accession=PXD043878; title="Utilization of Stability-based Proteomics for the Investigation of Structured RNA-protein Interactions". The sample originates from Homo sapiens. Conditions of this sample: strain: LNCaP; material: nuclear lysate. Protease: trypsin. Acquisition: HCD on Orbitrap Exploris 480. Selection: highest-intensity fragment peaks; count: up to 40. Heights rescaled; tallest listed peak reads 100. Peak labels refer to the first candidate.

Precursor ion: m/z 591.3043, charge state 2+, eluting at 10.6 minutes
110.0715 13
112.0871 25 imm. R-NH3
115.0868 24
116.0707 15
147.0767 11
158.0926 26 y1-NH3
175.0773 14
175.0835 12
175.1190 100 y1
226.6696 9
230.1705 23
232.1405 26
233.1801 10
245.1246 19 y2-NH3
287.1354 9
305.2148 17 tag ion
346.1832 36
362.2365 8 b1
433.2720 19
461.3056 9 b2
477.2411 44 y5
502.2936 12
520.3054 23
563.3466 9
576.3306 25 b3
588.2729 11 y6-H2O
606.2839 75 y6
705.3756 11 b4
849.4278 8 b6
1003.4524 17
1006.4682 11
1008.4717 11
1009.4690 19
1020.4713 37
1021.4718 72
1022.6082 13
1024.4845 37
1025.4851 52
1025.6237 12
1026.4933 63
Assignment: [TMTpro]-GVDESGASR
ID confidence: almost certain
Elemental formula: C41[13C]7H81N13[15N]2O19
Monoisotopic mass: 1180.6009 Da
Error: -5.8 ppm
Explained intensity: 38%
Bonds covered: 6 of 8
From protein: Heat shock 70 kDa protein 14 (HSPA14, Q0VDF9)
Position in protein: 403-411
Order not fixed by the main ion series: S5-G6, A7-S8